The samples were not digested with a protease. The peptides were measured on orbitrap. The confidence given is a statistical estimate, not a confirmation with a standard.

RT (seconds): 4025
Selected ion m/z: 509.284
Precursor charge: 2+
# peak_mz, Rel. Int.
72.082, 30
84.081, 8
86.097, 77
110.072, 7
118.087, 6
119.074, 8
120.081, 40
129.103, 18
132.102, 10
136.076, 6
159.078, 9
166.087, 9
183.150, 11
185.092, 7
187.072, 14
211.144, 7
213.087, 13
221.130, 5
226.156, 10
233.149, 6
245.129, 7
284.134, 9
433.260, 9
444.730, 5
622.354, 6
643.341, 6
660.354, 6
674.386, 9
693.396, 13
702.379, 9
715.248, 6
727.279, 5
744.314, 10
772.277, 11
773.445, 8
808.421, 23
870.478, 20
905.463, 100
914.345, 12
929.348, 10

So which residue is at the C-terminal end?
Leucine or isoleucine, written L/I.

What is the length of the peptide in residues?
9 amino acid residues.

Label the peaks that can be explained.
132.102,y1+
233.149,y2+
660.354,y6+
773.445,y7+
870.478,y8+
245.129,b2+
643.341,y6-NH3+
84.081,immonium K-NH3
86.097,immonium L/I
120.081,immonium F

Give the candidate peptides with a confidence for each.
FPLDSPKTL, 0.99

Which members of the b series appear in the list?
b2.

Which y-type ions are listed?
y1, y2, y6, y7 and y8.

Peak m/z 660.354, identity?
The peak at m/z 660.354 belongs to y6+, i.e. the last 6 residues (DSPKTL), charge 1+.